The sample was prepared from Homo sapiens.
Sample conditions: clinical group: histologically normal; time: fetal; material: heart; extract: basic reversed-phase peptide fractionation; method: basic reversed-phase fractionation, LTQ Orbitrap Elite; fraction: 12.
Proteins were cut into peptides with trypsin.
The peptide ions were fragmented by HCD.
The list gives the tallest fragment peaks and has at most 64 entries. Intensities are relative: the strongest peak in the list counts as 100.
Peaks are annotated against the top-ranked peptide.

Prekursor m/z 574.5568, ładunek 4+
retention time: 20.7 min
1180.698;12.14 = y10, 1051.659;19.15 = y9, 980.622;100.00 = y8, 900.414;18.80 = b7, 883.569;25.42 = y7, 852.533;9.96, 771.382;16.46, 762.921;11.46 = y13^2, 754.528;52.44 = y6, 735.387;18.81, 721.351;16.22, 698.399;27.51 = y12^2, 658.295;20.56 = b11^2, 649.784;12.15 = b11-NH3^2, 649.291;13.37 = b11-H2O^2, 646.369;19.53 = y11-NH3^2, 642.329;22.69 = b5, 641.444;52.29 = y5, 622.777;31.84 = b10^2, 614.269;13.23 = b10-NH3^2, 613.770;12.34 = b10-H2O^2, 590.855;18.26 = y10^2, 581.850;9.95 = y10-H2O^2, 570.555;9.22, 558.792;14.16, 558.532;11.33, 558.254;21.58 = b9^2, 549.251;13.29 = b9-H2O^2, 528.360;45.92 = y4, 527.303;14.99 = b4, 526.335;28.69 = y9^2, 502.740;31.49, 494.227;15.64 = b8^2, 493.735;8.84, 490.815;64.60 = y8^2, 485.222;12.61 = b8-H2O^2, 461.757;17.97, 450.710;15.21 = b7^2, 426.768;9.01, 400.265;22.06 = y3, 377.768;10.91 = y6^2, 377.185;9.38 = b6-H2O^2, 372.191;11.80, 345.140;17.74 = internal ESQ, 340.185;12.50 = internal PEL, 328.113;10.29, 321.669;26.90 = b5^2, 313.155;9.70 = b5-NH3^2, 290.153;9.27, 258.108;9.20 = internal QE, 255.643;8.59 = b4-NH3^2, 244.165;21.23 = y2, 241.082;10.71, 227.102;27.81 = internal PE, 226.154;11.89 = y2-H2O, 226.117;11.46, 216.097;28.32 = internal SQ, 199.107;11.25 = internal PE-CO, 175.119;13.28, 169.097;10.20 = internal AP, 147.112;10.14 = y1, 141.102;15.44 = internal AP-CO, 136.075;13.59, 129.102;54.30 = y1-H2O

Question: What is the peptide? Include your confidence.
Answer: RKNQDEESQEAPELLKRPK
Confidence in the match: 0.99

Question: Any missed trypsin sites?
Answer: Cleavage did not occur after R1, K2 and K16; the total is 3.